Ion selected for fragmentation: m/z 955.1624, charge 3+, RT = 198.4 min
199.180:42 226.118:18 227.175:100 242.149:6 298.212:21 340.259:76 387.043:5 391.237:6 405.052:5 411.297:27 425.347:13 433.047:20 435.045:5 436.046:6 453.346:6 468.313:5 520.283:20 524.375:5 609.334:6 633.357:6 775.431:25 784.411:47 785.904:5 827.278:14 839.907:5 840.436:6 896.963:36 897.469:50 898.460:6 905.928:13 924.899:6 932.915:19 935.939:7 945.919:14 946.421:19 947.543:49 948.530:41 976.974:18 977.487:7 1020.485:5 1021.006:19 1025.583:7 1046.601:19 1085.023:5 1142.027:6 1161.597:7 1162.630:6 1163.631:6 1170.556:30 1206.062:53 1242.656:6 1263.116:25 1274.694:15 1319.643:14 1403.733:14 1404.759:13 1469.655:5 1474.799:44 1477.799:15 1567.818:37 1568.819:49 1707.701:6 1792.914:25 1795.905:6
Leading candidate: LLLIAGNESC(cam)PQPQTSEHLAAIEIMK
P(correct): 99%
Molecular formula: C124H207N33O40S2; Calculated mass: 2862.4620 Da; Bonds covered: 15 of 25; Residues the ladder does not order: P11-Q12, P13-E17, H18-L19, I24-K26
Annotation:
  199.180 a2
  226.118 internal-PQ
  227.175 b2
  242.149 internal-IAG
  298.212 internal-LIA
  340.259 b3
  391.237 y3
  411.297 internal-LLIA
  425.347 a4
  453.346 b4
  520.283 y4
  524.375 b5
  633.357 y5
  775.431 y7
  784.411 y14(2+)
  896.963 y16(2+)
  897.469 y16(2+)+i
  976.974 y17(2+)
  1020.485 y18(2+)
  1025.583 y9
  1085.023 y19(2+)
  1142.027 y20(2+)
  1170.556 y21(2+)
  1206.062 y22(2+)
  1567.818 y14
  1568.819 y14+i
  1792.914 y16

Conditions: The sample was prepared from Homo sapiens. Recorded for this sample: material: peripheral blood mononuclear cell nuclear extract; treatment: none (nuclear proteome); extract: nuclear extract, FASP digest; method: label-free, SAX fractionation; fraction: SAX pH 5. The experiment used HCD for fragmentation.